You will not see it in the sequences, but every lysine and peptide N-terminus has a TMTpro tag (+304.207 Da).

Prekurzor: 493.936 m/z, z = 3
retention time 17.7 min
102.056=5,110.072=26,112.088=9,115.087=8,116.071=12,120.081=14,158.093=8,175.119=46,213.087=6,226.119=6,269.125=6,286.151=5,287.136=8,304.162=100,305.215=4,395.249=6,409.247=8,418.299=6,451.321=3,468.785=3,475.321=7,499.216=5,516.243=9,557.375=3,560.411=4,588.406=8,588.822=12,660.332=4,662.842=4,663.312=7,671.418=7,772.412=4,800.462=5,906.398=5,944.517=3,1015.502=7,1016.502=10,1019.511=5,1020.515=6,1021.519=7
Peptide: LRNEFPDER (secure)
Molecular formula: C58[13C]7H103N17[15N]2O20; Calculated mass: 1478.7802 Da; Explained intensity: 67%; Bonds covered: 6 of 8; Species: Mus musculus; Neutral mass: 1478.786 Da
Peak annotations: 304.16 (y2) | 175.12 (y1) | 120.08 (imm(F)) | 588.82 (b7++) | 112.09 (imm(R-NH3)) | 516.24 (y4) | 409.25 (b4++) | 287.14 (y2-NH3) | 158.09 (y1-NH3) | 663.31 (y5) | 671.42 (b3-NH3) | 418.30 (b1) | 213.09 (int. PD) | 102.06 (imm(E)) | 499.22 (y4-NH3) | 286.15 (y2-H2O) | 906.40 (y7) | 800.46 (b4-NH3) | 305.22 (cleaved tag) | 557.38 (b2-NH3)

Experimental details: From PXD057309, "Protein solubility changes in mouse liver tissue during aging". This one is from Mus musculus. Sample conditions: run type: fraction series; material: liver; fraction: 22. The proteins had been digested by trypsin. Instrument = Orbitrap Exploris 480; fragmentation = HCD.